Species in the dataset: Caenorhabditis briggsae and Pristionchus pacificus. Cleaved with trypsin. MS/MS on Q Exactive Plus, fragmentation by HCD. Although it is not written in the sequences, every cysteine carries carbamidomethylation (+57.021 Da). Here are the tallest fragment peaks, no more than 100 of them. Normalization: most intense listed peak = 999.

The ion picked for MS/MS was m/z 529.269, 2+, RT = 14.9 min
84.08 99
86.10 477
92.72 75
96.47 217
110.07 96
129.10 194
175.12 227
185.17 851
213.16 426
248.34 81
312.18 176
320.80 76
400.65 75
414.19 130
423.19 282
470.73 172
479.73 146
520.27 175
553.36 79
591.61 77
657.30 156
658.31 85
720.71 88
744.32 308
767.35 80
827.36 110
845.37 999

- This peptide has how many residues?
  9 residues long.

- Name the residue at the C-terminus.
  Arginine, i.e. R.

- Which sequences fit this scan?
    VLTSSEEHR | 0.99

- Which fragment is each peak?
  845.37 -> y7, 185.17 -> a2, 86.10 -> imm(L/I), 213.16 -> b2, 744.32 -> y6, 423.19 -> y7++, 175.12 -> y1, 312.18 -> y2, 520.27 -> precursor-H2O++, 470.73 -> y8-H2O++, 657.30 -> y5, 479.73 -> y8++, 414.19 -> y7-H2O++, 827.36 -> y7-H2O, 110.07 -> imm(H)